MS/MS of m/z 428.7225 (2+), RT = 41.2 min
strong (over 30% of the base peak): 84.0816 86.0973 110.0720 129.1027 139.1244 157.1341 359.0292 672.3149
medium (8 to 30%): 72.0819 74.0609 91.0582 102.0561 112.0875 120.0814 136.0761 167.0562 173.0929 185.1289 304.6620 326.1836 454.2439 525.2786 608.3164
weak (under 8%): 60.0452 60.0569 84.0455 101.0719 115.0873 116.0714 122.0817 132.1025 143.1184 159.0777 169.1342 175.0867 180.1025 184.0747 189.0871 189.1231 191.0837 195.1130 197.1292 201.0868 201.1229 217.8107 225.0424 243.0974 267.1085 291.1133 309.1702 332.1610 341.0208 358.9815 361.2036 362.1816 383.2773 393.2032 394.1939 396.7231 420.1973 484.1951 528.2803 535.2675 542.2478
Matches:
* ALM[Oxidation]AGAHGL (secure)
Elemental formula: C36H61N11O11S; Cleavages seen: 7 of 8; Taxon: Homo sapiens; Observed mass: 855.430 Da
Annotated peaks: 132.1025 (y1) | 189.1231 (y2) | 326.1836 (y3) | 454.2439 (y5) | 525.2786 (y6) | 672.3149 (y7) | 393.2032 (y8(2+)) | 185.1289 (b2) | 332.1610 (b3) | 608.3164 (y7-CH4SO) | 361.2036 (y8-CH4SO(2+)) | 157.1341 (a2) | 396.7231 (parent-CH4SO(2+)) | 86.0973 (L/I immonium) | 110.0720 (H immonium)

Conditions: Sample species: Homo sapiens. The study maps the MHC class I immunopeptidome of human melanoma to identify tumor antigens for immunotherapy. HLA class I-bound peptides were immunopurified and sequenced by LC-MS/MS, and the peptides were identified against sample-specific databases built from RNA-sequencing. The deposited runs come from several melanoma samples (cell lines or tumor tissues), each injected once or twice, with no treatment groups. Sample details: extract: MHC class I immunoprecipitated peptides. Digestion protocol: none (no protease). What were the spectra measured on? orbitrap.